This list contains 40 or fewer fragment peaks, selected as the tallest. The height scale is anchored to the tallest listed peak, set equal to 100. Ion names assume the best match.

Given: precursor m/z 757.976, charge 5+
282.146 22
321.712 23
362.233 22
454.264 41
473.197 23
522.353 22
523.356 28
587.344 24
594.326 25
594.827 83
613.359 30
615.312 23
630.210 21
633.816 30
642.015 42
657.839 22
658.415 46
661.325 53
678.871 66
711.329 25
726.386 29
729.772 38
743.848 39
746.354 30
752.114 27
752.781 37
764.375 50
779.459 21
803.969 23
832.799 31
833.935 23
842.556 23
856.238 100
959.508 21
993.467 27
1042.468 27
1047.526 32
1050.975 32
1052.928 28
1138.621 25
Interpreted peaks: y2 +AK(tmtpro) = 522.353 | y5 +GAE = 779.459 | y6 2+ +Q = 454.264 | y9 2+ +PPS = 594.827 | y11 2+ +PA = 678.871 | b1 +(tmtpro)-G = 362.233 | b5 = 764.375 | b5-H2O = 746.354
Candidate: (tmtpro)-GEGESPPVNGTDEAAGATGDAIEPAPPSQGAEAK(tmtpro) - low, 60%; other - low, 40%

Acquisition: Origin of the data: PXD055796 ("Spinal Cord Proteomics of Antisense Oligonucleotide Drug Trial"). The specimen is from Homo sapiens. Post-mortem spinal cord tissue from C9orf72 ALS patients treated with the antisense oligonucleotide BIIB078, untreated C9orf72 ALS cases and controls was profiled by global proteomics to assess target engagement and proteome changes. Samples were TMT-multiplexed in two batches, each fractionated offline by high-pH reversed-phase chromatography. Experimental condition: run type: fraction series; material: spinal cord tissue; extract: high-pH reversed-phase peptide fraction; fraction: 28. The proteins were cleaved with trypsin. The fragmentation method was HCD, and the measurements were made on Orbitrap Astral.